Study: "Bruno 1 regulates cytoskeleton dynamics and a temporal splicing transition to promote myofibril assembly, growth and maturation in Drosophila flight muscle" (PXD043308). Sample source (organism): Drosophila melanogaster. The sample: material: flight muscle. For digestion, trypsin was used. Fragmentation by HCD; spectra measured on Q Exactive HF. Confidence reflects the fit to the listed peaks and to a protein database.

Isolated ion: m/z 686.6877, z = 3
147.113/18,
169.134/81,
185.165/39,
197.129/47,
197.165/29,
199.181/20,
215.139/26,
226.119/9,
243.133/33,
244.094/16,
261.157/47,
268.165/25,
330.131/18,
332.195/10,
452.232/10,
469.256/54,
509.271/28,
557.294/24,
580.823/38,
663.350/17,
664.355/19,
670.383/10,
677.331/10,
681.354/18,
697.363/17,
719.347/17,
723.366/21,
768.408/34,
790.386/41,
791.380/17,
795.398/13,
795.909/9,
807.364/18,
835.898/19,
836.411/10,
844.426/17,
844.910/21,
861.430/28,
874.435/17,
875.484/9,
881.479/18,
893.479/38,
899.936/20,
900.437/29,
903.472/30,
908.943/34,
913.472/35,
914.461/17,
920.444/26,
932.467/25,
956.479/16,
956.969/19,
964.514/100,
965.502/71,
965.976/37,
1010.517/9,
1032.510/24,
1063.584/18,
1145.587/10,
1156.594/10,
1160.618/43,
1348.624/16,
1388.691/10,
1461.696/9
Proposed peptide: KLEADINELEIALDHANK plus a sodium ion in place of a proton (+21.982 Da), site not determined
Conf.: 90%
Peaks accounted for: 147.11 = y1 | 261.16 = y2 | 332.20 = y3 | 452.23 = y8++ | 469.26 = y4 | 557.29 = b5 | 670.38 = b6 | 719.35 = y6 | 790.39 = y7 | 795.40 = b14++ | 835.90 = y15-NH3++ | 844.43 = y15++ | 899.94 = y16-H2O++ | 900.44 = y16-NH3++ | 903.47 = y8 | 908.94 = y16++ | 913.47 = b8 | 956.48 = b17++ | 956.97 = y17-NH3++ | 1032.51 = y9 | 1145.59 = y10 | 1388.69 = y12